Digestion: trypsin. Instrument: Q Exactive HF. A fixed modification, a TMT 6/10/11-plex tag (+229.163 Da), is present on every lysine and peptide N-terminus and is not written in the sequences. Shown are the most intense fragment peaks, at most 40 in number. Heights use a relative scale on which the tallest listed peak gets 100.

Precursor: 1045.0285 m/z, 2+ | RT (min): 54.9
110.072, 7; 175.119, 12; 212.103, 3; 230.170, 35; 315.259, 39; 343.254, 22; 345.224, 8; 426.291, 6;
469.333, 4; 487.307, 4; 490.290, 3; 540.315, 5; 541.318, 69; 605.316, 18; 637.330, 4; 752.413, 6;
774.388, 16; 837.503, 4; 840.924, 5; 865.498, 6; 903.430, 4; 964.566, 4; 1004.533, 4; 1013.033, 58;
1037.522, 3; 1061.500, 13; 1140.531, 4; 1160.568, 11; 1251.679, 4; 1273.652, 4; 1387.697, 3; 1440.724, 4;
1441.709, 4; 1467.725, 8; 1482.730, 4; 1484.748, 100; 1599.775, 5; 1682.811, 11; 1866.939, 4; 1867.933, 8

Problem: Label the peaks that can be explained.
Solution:
m/z 175.12: y1
m/z 345.22: y3
m/z 637.33: y5
m/z 774.39: y6
m/z 903.43: y7
m/z 1061.50: y9
m/z 1160.57: y10
m/z 1273.65: y11
m/z 1387.70: y12
m/z 1484.75: y13
m/z 1599.78: y14
m/z 343.25: b1
m/z 490.29: b2
m/z 605.32: b3
m/z 1467.73: y13-NH3
m/z 1682.81: y15-CH4SO
m/z 426.29: b2-CH4SO
m/z 541.32: b3-CH4SO
m/z 752.41: b5-CH4SO
m/z 865.50: b6-CH4SO
m/z 964.57: b7-CH4SO
m/z 1251.68: b10-CH4SO
m/z 315.26: a1
m/z 1013.03: precursor-CH4SO^2
m/z 212.10: int(PN)
m/z 110.07: immonium H
m/z 230.17: cleaved tag

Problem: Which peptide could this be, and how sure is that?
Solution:
1. IM(+15.99)DPNIVGTEHYEVAR | 0.99

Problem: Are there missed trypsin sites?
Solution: None.